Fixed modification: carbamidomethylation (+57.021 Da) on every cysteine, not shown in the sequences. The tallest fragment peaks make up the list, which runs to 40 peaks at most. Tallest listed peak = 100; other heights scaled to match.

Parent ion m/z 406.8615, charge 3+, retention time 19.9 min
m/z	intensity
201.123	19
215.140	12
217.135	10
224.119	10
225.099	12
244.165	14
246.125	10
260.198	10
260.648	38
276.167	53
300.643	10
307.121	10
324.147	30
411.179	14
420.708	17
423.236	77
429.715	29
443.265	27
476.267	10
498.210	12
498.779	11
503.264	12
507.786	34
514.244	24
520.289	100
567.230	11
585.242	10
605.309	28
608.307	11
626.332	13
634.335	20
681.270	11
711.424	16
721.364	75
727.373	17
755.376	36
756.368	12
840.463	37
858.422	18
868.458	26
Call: SSWHSNPFTR
Certainty: very high
Other contenders: none found
PTMs: none
Elemental formula: C54H75N17O16
Theoretical neutral mass: 1217.5578 Da
Measured neutral mass: 1217.563 Da
Fragment matches: 225.099 -> int. HS | 260.648 -> y4 2+ | 276.167 -> y2 | 324.147 -> int. WH | 411.179 -> int. SWH | 420.708 -> y7-H2O 2+ | 423.236 -> y3 | 429.715 -> y7 2+ | 498.210 -> b4 | 503.264 -> y4-NH3 | 514.244 -> y8-NH3 2+ | 520.289 -> y4 | 567.230 -> b5-H2O | 585.242 -> b5 | 634.335 -> y5 | 681.270 -> b6-H2O | 721.364 -> y6 | 858.422 -> y7

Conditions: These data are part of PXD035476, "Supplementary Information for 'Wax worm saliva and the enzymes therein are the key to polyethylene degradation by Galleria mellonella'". This sample is of Galleria mellonella origin. Digestion protease: trypsin. MS used: Q Exactive HF.